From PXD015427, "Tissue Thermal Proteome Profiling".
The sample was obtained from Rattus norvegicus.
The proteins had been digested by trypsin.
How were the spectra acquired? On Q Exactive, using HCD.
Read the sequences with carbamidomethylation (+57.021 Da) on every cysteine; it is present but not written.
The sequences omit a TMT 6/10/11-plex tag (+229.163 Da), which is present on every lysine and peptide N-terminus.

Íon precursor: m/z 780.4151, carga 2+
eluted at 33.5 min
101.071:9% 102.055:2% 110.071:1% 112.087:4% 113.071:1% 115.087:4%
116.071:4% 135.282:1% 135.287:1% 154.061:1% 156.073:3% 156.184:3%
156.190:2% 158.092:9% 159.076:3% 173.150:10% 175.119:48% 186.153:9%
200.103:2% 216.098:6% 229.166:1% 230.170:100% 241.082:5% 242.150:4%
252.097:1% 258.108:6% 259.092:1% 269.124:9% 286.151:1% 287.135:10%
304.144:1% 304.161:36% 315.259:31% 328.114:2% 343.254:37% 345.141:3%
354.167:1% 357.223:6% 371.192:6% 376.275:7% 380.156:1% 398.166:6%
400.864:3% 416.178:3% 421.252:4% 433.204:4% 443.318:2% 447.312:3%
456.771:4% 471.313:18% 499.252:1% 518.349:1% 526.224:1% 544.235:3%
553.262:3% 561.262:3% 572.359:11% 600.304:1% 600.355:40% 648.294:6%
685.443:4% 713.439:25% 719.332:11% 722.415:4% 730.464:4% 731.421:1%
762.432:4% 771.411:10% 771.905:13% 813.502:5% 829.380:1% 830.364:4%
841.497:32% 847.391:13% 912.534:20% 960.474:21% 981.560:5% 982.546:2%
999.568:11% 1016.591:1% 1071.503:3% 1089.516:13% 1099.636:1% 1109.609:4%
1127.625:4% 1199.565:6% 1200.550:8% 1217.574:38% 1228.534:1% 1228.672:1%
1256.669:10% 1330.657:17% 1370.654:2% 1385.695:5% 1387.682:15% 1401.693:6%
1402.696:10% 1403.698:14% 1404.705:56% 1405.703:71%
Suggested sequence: IQELQASQEER (very high)
Modified residues: only the fixed ones | Monoisotopic mass: 1558.8154 Da | Matched intensity: 69% | Precursor neutral mass: 1558.816 Da | Residues the ladder does not order: none
Peak labels: 175.119: y1; 304.161: y2; 433.204: y3; 561.262: y4; 648.294: y5; 719.332: y6; 847.391: y7; 960.474: y8; 1089.516: y9; 1217.574: y10; 343.254: b1; 471.313: b2; 600.355: b3; 713.439: b4; 841.497: b5; 912.534: b6; 999.568: b7; 1127.625: b8; 1256.669: b9; 158.092: y1-NH3; 286.151: y2-H2O; 287.135: y2-NH3; 416.178: y3-NH3; 544.235: y4-NH3; 829.380: y7-H2O; 830.364: y7-NH3; 1071.503: y9-H2O; 1199.565: y10-H2O; 1200.550: y10-NH3; 981.560: b7-H2O; 982.546: b7-NH3; 1109.609: b8-H2O; 315.259: a1; 443.318: a2; 572.359: a3; 685.443: a4; 813.502: a5; 1099.636: a8; 1228.672: a9; 771.411: prec-H2O++; 771.905: prec-NH3++; 159.076: internal AS; 200.103: internal QA; 216.098: internal SQ; 241.082: internal EE-H2O; 242.150: internal LQ; 258.108: internal QE; 259.092: internal EE; 345.141: internal SQE; 371.192: internal QEL; 499.252: internal QELQ; 101.071: immonium Q; 102.055: immonium E; 112.087: immonium R-NH3; 230.170: tag ion